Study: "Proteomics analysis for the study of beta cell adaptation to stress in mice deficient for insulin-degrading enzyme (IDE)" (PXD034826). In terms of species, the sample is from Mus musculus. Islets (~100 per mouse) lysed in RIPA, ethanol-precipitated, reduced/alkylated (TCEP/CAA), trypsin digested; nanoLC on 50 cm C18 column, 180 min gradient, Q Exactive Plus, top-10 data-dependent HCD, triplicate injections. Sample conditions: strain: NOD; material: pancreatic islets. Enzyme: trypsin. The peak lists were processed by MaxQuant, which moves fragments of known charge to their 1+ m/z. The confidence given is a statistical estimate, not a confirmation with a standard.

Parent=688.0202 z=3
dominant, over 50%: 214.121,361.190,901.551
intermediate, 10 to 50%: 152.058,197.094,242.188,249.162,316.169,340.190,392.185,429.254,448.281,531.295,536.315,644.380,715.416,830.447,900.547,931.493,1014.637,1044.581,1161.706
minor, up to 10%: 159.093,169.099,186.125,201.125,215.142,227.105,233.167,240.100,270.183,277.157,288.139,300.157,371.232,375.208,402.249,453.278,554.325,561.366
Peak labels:
y3 +NIR 402.25
y4 +E 531.30
y5 +L 644.38
y6 +A 715.42
y7 +D 830.45
y8 +T 931.49
y9 +I 1044.58
b2 +LY 277.16
b3 +D 392.19
a2 249.16
DAL internal 300.16
Candidates, best first:
- LYDIEQQQITDALENIR [firm]
Formula: C89H144N24O32
Intensity explained: 22%
Protein match: Lambda-crystallin homolog (Cryl1, Q99KP3)
Residues: 34-50
Neutral mass: 2061.039 Da